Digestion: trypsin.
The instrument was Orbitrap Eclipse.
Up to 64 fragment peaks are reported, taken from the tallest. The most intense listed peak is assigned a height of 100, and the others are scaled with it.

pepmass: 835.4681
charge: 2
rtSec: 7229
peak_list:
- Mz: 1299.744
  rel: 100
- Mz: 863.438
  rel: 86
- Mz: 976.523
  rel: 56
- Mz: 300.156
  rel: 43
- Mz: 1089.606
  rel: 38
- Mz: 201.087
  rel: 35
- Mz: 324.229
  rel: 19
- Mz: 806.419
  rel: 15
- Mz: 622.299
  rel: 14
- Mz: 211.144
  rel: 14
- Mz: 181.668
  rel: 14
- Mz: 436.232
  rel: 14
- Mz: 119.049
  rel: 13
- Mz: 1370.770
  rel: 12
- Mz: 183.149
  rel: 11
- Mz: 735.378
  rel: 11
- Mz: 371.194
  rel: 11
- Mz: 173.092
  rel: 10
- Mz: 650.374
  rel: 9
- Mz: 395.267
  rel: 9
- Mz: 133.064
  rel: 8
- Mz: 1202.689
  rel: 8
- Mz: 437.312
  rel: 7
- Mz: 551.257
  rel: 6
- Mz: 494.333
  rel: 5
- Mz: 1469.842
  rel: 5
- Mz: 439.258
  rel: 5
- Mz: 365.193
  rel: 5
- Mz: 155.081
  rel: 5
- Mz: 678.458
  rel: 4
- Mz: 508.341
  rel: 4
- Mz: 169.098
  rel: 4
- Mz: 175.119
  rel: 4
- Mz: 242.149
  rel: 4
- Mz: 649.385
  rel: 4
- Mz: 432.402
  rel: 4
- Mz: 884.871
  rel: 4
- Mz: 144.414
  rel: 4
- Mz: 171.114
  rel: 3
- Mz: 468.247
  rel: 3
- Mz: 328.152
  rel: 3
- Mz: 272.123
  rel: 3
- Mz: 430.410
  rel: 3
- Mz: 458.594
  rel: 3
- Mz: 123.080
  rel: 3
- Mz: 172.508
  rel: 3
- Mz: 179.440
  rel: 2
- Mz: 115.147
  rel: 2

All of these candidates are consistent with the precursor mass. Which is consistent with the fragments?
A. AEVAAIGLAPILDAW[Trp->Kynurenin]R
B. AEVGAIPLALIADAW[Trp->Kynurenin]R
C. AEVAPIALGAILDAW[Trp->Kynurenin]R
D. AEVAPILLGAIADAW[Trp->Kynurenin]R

D fits best. Counting the matched b and y ions gives 11 for A, 10 for B, 14 for C and 19 for D.

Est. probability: 0.90
Explained peaks: 1299.744 y12 | 863.438 y8 | 976.523 y9 | 300.156 b3 | 1089.606 y10 | 201.087 b2 | 324.229 internal-PIL | 806.419 y7 | 622.299 y5 | 211.144 internal-PI | 436.232 y3 | 1370.770 y13 | 183.149 internal-PI-CO | 735.378 y6 | 371.194 b4 | 173.092 a2 | 650.374 y12++ | 395.267 internal-APIL | 1202.689 y11 | 437.312 internal-PILL | 551.257 y4 | 494.333 internal-PILLG | 1469.842 y14 | 365.193 y2 | 169.098 internal-AP | 175.119 y1 | 242.149 internal-LGA | 171.114 internal-VA | 468.247 b5